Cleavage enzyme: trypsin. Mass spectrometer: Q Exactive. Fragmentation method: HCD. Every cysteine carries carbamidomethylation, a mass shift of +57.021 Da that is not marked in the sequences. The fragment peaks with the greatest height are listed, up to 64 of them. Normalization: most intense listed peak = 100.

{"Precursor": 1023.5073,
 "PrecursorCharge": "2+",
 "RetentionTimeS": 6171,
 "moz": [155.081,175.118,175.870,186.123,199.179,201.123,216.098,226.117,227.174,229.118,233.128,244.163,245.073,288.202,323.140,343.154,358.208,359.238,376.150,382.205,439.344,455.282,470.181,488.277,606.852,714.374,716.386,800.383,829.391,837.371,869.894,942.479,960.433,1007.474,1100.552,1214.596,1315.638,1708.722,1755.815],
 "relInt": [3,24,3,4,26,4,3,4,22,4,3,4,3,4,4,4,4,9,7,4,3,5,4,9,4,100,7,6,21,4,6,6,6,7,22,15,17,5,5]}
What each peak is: y1 = 175.118, y2 = 288.202, y3 = 359.238, y4 = 488.277, y6 = 714.374, y7 = 829.391, y8 = 942.479, y10 = 1100.552, y11 = 1214.596, y12 = 1315.638, b2 = 227.174, b4 = 455.282, y16-CH4SO = 1755.815, a2 = 199.179, ID-CO internal = 201.123, TN internal = 216.098, ID internal = 229.118, IDM(+15.99) internal = 376.150
Assignment: LIIDM(+15.99)ETNGTLDPEEAIR [secure, 99%]
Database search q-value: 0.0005
Residues the ladder does not order: I3-D4, M5-E6, G9-T10, P13-E14